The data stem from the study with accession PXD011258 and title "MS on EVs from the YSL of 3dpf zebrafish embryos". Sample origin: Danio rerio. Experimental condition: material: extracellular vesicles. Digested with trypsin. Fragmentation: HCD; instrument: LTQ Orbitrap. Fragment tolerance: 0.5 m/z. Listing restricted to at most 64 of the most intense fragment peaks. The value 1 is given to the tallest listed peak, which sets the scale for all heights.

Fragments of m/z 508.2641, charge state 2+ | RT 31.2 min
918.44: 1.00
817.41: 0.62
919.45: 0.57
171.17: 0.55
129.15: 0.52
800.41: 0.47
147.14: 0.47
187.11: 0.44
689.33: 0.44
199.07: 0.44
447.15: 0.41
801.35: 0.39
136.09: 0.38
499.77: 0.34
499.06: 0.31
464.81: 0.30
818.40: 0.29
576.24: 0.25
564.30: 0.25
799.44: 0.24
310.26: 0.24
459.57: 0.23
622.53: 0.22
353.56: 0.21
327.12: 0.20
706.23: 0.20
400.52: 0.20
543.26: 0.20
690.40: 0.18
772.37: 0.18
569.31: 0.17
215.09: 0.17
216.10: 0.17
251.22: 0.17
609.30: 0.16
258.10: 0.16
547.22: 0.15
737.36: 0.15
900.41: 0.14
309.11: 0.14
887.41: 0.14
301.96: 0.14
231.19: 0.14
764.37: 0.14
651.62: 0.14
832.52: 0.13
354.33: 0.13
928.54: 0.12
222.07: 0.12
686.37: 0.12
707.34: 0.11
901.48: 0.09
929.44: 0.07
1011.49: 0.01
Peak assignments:
y1	147.14
y2	310.26
y3	447.15
y4	576.24
y5	689.33
y6	817.41
y7	918.44
b2	199.07
b3	327.12
b5	569.31
b6	706.23
y1-H2O	129.15
y6-NH3	800.41
y7-H2O	900.41
b3-H2O	309.11
a2	171.17
precursor-H2O++	499.06
immonium Y	136.09
y5 isotope	690.40
b6 isotope	707.34
y6 isotope	818.40
y7-H2O isotope	901.48
y7 isotope	919.45
Peptide: PTQLEHYK
Confidence: 0.99
Mods: none
Calculated mass: 1014.5134 Da
Precursor error: +0.2 ppm
Bonds covered: 7 of 7
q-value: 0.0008
Source protein: Apolipoprotein A-Ia (apoa1a, O42363)
Position in protein: 26-33
Neutral mass: 1014.514 Da
Specificity: one end was not made by the enzyme
Residues whose order the peaks leave open: none